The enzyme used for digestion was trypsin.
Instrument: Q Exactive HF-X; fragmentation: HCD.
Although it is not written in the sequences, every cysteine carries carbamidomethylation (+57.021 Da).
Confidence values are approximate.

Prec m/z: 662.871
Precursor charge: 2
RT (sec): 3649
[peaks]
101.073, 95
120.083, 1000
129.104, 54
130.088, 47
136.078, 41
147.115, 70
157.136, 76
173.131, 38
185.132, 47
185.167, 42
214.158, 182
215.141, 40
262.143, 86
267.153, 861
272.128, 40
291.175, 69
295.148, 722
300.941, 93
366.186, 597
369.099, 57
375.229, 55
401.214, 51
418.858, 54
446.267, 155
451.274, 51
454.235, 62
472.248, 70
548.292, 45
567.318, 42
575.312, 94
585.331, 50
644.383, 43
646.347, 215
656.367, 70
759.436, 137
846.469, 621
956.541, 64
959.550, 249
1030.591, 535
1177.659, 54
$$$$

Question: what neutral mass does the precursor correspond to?
1323.727 Da, i.e. (m/z − 1.00728) × 2.

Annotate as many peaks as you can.
- 147.115: y1
- 262.143: y2
- 375.229: y3
- 446.267: y4
- 575.312: y5
- 646.347: y6
- 759.436: y7
- 846.469: y8
- 959.550: y9
- 1030.591: y10
- 1177.659: y11
- 295.148: b2
- 366.186: b3
- 129.104: y1-H2O
- 130.088: y1-NH3
- 548.292: b5-H2O
- 267.153: a2
- 157.136: int(AI-CO)
- 185.132: int(AI)
- 272.128: int(AEA)
- 120.083: imm. F

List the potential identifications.
FFAISLAEAIDK 0.99

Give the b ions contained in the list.
b2 and b3.

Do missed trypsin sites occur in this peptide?
No.

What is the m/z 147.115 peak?
m/z 147.115, ion y1, the last residue (K), charge 1+.

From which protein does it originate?
Uncharacterized protein (RAK27_02935, A0AAW9JVE4, Carnobacterium maltaromaticum), residues 136 to 147.